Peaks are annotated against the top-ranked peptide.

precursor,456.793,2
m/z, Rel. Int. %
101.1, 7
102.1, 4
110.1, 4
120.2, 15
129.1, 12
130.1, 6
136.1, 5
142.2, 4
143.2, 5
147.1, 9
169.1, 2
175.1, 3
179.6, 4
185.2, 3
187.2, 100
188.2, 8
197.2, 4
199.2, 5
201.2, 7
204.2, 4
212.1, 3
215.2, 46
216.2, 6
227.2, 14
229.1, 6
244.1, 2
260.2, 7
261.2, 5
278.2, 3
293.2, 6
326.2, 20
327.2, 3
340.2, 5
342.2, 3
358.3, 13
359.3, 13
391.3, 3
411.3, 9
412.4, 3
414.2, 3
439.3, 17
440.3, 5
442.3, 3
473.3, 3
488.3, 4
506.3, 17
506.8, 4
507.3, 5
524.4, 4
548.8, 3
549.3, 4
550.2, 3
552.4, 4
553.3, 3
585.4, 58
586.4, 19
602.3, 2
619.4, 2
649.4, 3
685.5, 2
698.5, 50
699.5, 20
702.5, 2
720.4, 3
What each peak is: 147.1: y1 +K | 260.2: y2 +L | 359.3: y3 +V | 488.3: y4 +E | 585.4: y5 +P | 698.5: y6 +I | 215.2: b2 +TI | 129.1: y1-H2O | 197.2: b2-H2O | 187.2: a2 | 586.4: y5 isotope | 699.5: y6 isotope
Putative peptide: TIIPEVLK
Est. probability: 99%
PTMs: none
Elemental formula: C43H77N9O12
Calculated mass: 911.5692 Da
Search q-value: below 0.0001
From protein: anthranilate synthase (Nmar_0912, A9A297)
Protein's organism: Nitrosopumilus maritimus
Observed mass: 911.571 Da
Residues whose order the peaks leave open: T1-I2

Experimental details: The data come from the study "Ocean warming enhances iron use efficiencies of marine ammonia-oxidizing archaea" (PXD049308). Sample: Nitrosopumilus maritimus SCM1. The study asks how growth temperature and iron availability interact to shape iron requirements and iron use efficiency in the marine ammonia-oxidizing archaeon Nitrosopumilus maritimus SCM1. Cultures were grown at 23, 27 and 32 °C under low-iron (250 nM) and high-iron (1.25 µM) conditions, and whole-cell proteomes were compared. Conditions of this sample: strain: SCM1; material: whole cells; medium: trace metal clean medium with 1 mM ammonia. The sample was digested using trypsin. Tandem mass spectra were obtained on Orbitrap Fusion. Low-resolution MS/MS; allow 0.5 m/z on fragment masses.